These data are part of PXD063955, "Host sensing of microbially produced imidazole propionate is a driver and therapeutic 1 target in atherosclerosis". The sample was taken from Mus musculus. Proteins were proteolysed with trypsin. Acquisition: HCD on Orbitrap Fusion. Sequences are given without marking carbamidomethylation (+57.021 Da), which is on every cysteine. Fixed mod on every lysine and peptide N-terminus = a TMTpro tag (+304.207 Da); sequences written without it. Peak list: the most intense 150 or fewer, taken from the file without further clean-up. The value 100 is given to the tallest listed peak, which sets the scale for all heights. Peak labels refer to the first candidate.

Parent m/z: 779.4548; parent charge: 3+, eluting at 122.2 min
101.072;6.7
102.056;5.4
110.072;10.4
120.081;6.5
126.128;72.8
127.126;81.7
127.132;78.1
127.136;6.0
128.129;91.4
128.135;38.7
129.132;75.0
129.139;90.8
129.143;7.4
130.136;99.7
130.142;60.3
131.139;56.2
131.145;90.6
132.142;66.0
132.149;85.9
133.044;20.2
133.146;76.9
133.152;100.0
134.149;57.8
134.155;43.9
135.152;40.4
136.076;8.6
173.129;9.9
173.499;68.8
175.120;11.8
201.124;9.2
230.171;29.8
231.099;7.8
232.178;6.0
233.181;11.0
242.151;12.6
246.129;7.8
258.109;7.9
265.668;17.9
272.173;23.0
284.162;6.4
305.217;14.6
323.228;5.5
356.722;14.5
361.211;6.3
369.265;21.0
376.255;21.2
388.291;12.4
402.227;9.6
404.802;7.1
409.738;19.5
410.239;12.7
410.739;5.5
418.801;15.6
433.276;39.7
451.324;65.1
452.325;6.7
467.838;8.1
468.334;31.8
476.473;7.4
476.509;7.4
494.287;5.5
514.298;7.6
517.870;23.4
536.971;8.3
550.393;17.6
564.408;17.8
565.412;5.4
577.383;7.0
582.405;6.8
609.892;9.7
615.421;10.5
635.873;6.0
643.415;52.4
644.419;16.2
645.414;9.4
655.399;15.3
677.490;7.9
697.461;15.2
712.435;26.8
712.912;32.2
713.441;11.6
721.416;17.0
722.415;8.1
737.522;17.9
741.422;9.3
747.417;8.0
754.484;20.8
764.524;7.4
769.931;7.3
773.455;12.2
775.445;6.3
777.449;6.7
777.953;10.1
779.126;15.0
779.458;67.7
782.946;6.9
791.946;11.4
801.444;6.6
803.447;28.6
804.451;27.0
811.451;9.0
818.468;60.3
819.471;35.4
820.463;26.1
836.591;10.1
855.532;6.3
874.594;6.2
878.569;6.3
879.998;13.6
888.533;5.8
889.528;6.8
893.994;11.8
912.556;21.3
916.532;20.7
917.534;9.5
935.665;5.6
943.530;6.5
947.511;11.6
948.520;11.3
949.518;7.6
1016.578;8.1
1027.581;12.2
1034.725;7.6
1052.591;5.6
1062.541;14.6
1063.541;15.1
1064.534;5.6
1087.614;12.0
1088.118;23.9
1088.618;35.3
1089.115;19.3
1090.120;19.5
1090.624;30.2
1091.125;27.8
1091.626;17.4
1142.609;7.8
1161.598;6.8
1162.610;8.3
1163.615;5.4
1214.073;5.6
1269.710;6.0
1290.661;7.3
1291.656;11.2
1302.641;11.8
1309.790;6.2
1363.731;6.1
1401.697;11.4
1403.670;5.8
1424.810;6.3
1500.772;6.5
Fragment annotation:
m/z 120.081: F immonium
m/z 126.128: reporter
m/z 127.126: reporter
m/z 127.132: reporter
m/z 127.136: reporter
m/z 128.129: reporter
m/z 128.135: reporter
m/z 129.132: reporter
m/z 129.139: reporter
m/z 129.143: reporter
m/z 130.136: reporter
m/z 130.142: reporter
m/z 131.139: reporter
m/z 131.145: reporter
m/z 132.142: reporter
m/z 132.149: reporter
m/z 133.044: C(cam) immonium
m/z 133.146: reporter
m/z 133.152: reporter
m/z 134.149: reporter
m/z 134.155: reporter
m/z 135.152: reporter
m/z 305.217: cleaved tag
m/z 369.265: b1++
m/z 418.801: b2++
m/z 451.324: y1
m/z 452.325: y1 isotope
m/z 468.334: b3++
m/z 514.298: y7++
m/z 517.870: b4++
m/z 550.393: y2
m/z 655.399: b6++
m/z 697.461: y3
m/z 712.912: b7++
m/z 737.522: b1
m/z 741.422: b8++
m/z 754.484: y4
m/z 773.455: parent-H2O+++
m/z 779.458: parent+++
m/z 782.946: b9-H2O++
m/z 791.946: b9++
m/z 811.451: b10-H2O++
m/z 820.463: b10++
m/z 836.591: b2
m/z 855.532: y5
m/z 893.994: b11++
m/z 912.556: y6
m/z 935.665: b3
m/z 943.530: b12++
m/z 1027.581: y7
m/z 1034.725: b4
m/z 1142.609: y8
m/z 1302.641: y9
m/z 1309.790: b6
m/z 1424.810: b7
m/z 1500.772: y11
Sequences that fit:
1. KVVVCDN[Deamidated]GTGFVK	0.99
Order not fixed by the main ion series: none